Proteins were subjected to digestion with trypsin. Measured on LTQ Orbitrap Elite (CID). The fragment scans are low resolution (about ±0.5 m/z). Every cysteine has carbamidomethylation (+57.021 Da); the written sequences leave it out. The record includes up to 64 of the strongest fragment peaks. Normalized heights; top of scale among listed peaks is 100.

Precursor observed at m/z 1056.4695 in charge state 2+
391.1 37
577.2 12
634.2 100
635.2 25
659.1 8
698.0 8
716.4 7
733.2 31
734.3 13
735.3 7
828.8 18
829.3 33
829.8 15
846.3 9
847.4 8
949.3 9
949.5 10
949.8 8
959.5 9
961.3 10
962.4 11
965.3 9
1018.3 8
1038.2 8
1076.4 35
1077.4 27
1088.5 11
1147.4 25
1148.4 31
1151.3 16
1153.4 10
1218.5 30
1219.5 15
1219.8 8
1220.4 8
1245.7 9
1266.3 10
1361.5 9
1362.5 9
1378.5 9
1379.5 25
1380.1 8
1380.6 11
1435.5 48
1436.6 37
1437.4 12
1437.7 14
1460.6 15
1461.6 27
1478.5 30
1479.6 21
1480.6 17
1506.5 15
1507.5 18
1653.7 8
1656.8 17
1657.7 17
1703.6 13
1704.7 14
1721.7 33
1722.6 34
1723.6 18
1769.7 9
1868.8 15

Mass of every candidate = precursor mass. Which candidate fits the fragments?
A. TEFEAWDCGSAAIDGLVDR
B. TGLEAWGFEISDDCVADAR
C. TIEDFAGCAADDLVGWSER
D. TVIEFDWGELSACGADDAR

C - TIEDFAGCAADDLVGWSER.

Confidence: confident
Fragment annotation:
y3: 391.1
y4: 577.2
y5: 634.2
y6: 733.2
y7: 846.3
y8: 961.3
y9: 1076.4
y10: 1147.4
y11: 1218.5
y12: 1378.5
y13: 1435.5
y14: 1506.5
y15: 1653.7
y17++: 949.5
b9: 965.3
b11: 1151.3
b12: 1266.3
b13: 1379.5
b14: 1478.5
b16: 1721.7
b6-H2O: 659.1
b10-H2O: 1018.3
b14-H2O: 1460.6
b16-H2O: 1703.6
b13-H2O or y12-NH3: 1361.5
y5 M+1: 635.2
y9 M+1: 1077.4
y11 M+1: 1219.5
y13 M+1: 1436.6
b14 M+1: 1479.6
b16-H2O M+1: 1704.7
b16 M+1: 1722.6